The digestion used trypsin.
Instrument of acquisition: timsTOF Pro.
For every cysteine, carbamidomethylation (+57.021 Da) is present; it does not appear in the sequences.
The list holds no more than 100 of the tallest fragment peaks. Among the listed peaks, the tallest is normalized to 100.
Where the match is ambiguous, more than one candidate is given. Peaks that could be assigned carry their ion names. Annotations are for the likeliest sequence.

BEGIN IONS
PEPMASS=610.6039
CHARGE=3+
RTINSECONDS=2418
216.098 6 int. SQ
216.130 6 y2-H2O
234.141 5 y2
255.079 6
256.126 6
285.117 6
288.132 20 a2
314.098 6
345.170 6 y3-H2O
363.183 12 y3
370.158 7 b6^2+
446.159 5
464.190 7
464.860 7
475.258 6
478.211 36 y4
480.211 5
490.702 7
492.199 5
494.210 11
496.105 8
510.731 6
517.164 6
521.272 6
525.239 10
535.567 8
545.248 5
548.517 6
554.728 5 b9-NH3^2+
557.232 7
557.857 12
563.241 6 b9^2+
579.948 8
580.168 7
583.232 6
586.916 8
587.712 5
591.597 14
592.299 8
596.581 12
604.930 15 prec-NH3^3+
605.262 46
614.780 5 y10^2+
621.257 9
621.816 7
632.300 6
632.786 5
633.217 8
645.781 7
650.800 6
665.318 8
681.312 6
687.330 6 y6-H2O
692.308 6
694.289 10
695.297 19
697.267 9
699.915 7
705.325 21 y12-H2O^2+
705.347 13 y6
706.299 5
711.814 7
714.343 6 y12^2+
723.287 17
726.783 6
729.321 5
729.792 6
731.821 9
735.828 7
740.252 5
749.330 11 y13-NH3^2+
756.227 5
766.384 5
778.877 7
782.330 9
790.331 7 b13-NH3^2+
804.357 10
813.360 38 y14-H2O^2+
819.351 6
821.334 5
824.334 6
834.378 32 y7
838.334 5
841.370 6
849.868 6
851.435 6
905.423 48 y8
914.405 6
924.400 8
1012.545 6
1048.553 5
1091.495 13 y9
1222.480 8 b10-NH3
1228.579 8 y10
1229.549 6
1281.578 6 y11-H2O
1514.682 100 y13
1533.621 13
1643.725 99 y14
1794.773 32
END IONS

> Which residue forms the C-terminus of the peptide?
Lysine [K].

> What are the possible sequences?
WESQAHWAENIDESK - firm

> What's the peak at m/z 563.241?
The ion b9^2+ accounts for m/z 563.241: the first 9 residues (WESQAHWAE), charge 2+.

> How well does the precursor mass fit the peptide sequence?
Since the calculated m/z is 610.6078, the error works out to -6.4 ppm.

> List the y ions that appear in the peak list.
y2, y3, y4, y6, y7, y8, y9, y10, y12, y13 and y14.